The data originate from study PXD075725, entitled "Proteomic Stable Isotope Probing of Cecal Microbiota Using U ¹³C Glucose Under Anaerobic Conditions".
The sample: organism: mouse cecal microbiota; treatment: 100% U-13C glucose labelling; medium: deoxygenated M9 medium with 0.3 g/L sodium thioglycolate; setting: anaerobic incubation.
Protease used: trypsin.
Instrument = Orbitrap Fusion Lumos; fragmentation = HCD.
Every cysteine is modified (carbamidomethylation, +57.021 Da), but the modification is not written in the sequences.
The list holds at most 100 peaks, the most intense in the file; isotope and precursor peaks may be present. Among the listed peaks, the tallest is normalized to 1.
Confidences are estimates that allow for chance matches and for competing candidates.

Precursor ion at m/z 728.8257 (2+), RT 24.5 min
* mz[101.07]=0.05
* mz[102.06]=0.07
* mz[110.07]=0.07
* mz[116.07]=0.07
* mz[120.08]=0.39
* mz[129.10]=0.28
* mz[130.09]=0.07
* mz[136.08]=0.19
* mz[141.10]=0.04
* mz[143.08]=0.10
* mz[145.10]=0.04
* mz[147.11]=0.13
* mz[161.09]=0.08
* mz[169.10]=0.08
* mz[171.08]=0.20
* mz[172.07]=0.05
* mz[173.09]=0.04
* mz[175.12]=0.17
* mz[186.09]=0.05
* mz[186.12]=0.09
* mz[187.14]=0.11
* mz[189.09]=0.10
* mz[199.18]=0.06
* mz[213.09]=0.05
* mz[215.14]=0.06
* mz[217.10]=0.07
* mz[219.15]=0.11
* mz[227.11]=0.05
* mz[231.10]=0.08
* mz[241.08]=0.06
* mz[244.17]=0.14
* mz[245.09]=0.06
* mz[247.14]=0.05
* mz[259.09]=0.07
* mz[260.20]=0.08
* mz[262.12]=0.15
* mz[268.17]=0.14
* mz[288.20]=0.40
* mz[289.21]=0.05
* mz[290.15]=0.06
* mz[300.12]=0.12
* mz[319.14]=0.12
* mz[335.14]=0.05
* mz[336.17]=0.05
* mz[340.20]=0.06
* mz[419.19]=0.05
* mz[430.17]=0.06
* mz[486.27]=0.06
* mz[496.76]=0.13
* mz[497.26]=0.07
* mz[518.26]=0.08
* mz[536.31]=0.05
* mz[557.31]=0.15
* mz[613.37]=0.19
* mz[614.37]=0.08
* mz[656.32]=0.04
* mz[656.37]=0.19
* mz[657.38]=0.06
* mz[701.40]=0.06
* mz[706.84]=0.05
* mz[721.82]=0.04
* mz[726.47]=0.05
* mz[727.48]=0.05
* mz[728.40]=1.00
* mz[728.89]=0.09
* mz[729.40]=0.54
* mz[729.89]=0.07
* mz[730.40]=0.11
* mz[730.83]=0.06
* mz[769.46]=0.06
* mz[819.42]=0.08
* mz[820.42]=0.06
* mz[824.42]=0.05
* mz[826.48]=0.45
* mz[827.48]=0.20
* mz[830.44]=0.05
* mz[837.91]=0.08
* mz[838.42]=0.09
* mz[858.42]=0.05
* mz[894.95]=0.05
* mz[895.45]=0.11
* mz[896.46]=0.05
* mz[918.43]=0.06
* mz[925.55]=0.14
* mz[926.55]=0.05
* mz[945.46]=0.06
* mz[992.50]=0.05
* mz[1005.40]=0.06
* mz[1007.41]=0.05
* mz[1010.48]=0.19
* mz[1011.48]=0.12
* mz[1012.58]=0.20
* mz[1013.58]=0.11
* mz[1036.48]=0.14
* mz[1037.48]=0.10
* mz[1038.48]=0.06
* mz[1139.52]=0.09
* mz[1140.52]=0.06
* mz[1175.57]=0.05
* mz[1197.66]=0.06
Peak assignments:
y1 +K 147.11
y2 +L 260.20
y4 +FE 536.31
y8 895.45
y9 +N(deam) 1010.48
y10 +E 1139.52
b2 +ST 189.09
y1-18 129.10
y1-17 130.09
b2-18 171.08
b3-18 300.12
a2 161.09
E immonium 102.06
F immonium 120.08
y8+i 896.46
y9+i 1011.48
y10+i 1140.52
Match: STEEN(deam)GSNTFELK (prob. 99%)
Calculated mass: 1455.6365 Da; Error: +0.2 ppm; Share of listed intensity explained: 20%; Bond coverage: 7 of 12; Observed mass: 1455.637 Da; Residues the ladder does not order: S1-T2, G6-T9, F10-E11